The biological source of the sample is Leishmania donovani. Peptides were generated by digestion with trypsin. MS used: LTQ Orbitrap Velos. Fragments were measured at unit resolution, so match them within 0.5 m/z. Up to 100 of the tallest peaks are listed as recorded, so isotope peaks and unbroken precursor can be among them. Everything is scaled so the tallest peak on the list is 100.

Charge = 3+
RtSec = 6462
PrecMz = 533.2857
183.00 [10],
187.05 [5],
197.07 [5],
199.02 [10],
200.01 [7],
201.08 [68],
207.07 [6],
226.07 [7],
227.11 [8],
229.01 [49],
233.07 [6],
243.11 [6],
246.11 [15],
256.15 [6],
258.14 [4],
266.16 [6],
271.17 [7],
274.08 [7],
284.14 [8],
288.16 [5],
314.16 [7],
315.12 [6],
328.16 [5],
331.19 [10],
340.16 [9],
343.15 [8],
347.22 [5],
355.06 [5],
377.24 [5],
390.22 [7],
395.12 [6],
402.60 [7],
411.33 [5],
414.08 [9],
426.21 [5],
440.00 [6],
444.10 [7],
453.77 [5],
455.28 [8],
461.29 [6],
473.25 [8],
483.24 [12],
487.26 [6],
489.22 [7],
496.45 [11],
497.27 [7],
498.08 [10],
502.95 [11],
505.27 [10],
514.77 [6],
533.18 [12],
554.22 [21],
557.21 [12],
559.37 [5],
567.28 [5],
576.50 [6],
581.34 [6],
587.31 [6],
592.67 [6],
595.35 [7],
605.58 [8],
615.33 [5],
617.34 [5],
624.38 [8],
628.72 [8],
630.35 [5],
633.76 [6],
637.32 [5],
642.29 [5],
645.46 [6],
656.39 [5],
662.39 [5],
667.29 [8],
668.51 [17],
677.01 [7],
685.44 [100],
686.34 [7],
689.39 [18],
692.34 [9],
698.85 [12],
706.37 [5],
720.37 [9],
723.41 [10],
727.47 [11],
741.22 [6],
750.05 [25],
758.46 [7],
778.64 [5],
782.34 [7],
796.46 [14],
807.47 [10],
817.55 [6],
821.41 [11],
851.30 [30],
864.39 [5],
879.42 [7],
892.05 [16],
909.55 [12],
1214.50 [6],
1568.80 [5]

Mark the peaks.
* 685.44 = y12++
* 201.08 = a2+
* 229.01 = b2+
* 750.05 = y13++
* 554.22 = y5+
* 689.39 = b6+
* 796.46 = y7+
* 909.55 = y8+
* 483.24 = y4+
* 414.08 = b4+
* 455.28 = y8++
* 628.72 = y11++
* 284.14 = y2+
* 343.15 = b3+

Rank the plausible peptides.
VENAQFLEIAAQHK [0.99]

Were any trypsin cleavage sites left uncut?
No site was missed.

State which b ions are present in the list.
b2, b3, b4 and b6.

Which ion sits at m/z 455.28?
You are looking at y8++ at m/z 455.28, which corresponds to the last 8 residues (LEIAAQHK), charge 2+.

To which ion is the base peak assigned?
m/z 685.44: y12++, the last 12 residues (NAQFLEIAAQHK), charge 2+.